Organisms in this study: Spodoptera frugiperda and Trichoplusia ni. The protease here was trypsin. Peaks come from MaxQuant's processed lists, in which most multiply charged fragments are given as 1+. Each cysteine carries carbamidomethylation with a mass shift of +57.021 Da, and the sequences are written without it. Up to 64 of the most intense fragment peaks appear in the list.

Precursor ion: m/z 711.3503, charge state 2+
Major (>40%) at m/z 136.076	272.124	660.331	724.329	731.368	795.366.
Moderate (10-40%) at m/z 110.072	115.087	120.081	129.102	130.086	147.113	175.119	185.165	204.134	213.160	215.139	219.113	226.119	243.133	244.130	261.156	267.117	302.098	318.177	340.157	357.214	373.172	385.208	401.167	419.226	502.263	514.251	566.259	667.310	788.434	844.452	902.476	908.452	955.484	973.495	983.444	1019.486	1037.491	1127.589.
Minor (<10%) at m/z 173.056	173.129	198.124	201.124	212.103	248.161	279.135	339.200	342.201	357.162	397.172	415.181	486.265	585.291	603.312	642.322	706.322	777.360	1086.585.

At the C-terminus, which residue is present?
Lysine (K).

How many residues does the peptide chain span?
Residue count: 15.

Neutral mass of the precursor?
Taking the proton mass 1.00728 off the m/z and then multiplying by 2 gives 1420.686 Da.

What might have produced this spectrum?
1. GDVIEIAGTM[Oxidation]TGGGK (firm)

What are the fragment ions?
272.124,b3
795.366,y9
731.368,y9-CH4SO
724.329,y8
660.331,y8-CH4SO
973.495,y11-CH4SO
844.452,y10-CH4SO
419.226,y5
908.452,y10
129.102,y1-H2O
1037.491,y11
147.113,y1
318.177,y4
514.251,b5
566.259,y6
385.208,b4
261.156,y3
244.130,a3
357.214,a4
502.263,y6-CH4SO
667.310,y7
1019.486,y11-H2O
204.134,y2
130.086,y1-NH3
342.201,internal VIE
603.312,y7-CH4SO
777.360,y9-H2O
173.056,b2
706.322,y8-H2O
1086.585,y12-CH4SO

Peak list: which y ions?
y1, y2, y3, y4, y5, y6, y7, y8, y9, y10 and y11.

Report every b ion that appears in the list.
b2, b3, b4 and b5.

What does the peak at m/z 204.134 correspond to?
The ion y2 accounts for m/z 204.134: the last 2 residues (GK), charge 1+.